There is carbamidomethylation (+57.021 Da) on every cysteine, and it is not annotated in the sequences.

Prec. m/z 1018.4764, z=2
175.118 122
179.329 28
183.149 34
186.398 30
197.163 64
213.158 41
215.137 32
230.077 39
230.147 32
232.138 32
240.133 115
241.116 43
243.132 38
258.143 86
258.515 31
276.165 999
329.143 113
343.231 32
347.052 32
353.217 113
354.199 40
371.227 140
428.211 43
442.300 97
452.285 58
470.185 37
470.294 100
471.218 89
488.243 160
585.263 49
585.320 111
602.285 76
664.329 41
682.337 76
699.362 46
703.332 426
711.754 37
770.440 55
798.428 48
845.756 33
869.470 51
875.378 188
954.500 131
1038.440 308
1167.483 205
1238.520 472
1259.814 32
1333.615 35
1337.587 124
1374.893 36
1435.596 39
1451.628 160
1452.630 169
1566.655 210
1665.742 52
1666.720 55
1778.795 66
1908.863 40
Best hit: KELVDNVAEYGDTNPDTR (confidence 99%)
Calculated mass: 2034.9494 Da
Error: -5.5 ppm
Bonds covered: 14 of 17
Source protein: Aminopeptidase N (Fjoh_1551, A5FJN6)
Location: 362-379
Protein's organism: Flavobacterium johnsoniae
Neutral mass: 2034.938 Da
Residues whose order the peaks leave open: K1-E2, G11-D12, P15-D16
Assignments: 175.12 (y1) | 276.17 (y2) | 488.24 (y4) | 602.29 (y5) | 703.33 (y6) | 875.38 (y8) | 1038.44 (y9) | 1167.48 (y10) | 1238.52 (y11) | 1337.59 (y12) | 1451.63 (y13) | 1566.66 (y14) | 1778.80 (y16) | 258.14 (b2) | 371.23 (b3) | 470.29 (b4) | 585.32 (b5) | 699.36 (b6) | 798.43 (b7) | 869.47 (b8) | 1333.62 (b12) | 471.22 (y4-NH3) | 585.26 (y5-NH3) | 240.13 (b2-H2O) | 241.12 (b2-NH3) | 353.22 (b3-H2O) | 354.20 (b3-NH3) | 452.29 (b4-H2O) | 682.34 (b6-NH3) | 230.15 (a2) | 343.23 (a3) | 442.30 (a4) | 770.44 (a7) | 213.16 (internal LV) | 215.14 (internal EL-CO) | 230.08 (internal DN) | 243.13 (internal EL) | 329.14 (internal VDN) | 428.21 (internal VDNV) | 1452.63 (y13 iso1)

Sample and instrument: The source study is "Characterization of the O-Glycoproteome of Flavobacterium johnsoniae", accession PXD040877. Taxon: Flavobacterium johnsoniae UW101. Experimental condition: strain: UW101; material: soluble fraction; extract: SDS-PAGE gel bands, trypsin digest. Protein cleavage by trypsin. For these measurements the instrument was Orbitrap Fusion Lumos.